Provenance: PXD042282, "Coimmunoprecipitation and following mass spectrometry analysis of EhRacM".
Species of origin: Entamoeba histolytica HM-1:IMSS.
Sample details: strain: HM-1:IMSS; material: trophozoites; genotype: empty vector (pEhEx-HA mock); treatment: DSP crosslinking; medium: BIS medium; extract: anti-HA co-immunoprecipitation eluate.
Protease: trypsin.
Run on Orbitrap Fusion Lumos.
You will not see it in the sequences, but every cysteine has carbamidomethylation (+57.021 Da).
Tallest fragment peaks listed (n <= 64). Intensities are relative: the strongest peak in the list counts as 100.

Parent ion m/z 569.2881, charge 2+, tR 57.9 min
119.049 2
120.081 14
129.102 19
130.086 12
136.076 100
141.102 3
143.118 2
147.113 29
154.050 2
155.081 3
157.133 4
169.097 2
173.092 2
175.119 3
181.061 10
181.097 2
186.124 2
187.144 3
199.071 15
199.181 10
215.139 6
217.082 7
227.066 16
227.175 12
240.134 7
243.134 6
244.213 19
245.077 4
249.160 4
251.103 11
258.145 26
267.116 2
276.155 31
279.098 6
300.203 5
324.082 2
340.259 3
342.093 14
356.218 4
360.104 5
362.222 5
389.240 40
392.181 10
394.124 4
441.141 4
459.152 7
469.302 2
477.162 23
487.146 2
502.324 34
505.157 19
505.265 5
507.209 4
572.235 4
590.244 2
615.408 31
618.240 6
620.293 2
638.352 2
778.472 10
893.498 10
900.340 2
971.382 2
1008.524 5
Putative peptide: EDDYLIIEK, very strong, 99%
Mods: none | Formula: C51H80N10O19 | Monoisotopic mass: 1136.5601 Da | Mass error: +1.3 ppm | Explained intensity: 75% | Backbone bonds with an ion: 8 of 8 | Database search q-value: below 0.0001 | Source protein: Cleavage and polyadenylation specificity factor subunit, putative (EHI_106110, C4M386) | Neutral mass: 1136.562 Da | Order not fixed by the main ion series: none
Assigned peaks:
147.113  y1
276.155  y2
389.240  y3
502.324  y4
615.408  y5
778.472  y6
893.498  y7
1008.524  y8
245.077  b2
360.104  b3
129.102  y1-18
130.086  y1-17
258.145  y2-18
227.066  b2-18
342.093  b3-18
505.157  b4-18
618.240  b5-18
217.082  a2
199.181  int LI-28
215.139  int IE-28
227.175  int LI
243.134  int IE
251.103  int DY-28
279.098  int DY
340.259  int LII
356.218  int IIE
392.181  int DYL
394.124  int DDY
469.302  int LIIE
505.265  int DYLI
507.209  int DDYL
136.076  Y immonium